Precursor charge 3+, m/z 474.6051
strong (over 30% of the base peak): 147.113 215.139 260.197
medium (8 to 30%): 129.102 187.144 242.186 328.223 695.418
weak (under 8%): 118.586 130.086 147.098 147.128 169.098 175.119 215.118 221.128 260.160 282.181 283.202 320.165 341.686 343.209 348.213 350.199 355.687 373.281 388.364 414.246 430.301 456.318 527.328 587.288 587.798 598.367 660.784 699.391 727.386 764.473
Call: RKEGNAAPAIAAPR
P(correct): 0.90
Modified residues: none; Molecular formula: C60H104N22O18; Theoretical neutral mass: 1420.7899 Da; Mass error: +2.5 ppm; Matched intensity: 10%; Bond coverage: 6 of 13; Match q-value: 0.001; Species: Akkermansia muciniphila; Measured neutral mass: 1420.793 Da; Stretches of unproven order: R1-E3, G4-A7, I10-A11, A12-P13
Peak identities: 175.119: y1; 320.165: b6-NH3 2+; 343.209: y3; 348.213: y7 2+; 355.687: b7-NH3 2+; 414.246: b3; 527.328: y5; 598.367: y6; 695.418: y7; 699.391: a7; 727.386: b7

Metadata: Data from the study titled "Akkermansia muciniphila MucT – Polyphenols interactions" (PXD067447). Sampled organism(s): Akkermansia muciniphila ATCC BAA-835. The sample: strain: MucT (ATCC BAA-835); material: cells; medium: basal medium; treatment: vehicle control; time: 21 h. The digesting enzyme was trypsin. Setup: Orbitrap Exploris 480, HCD.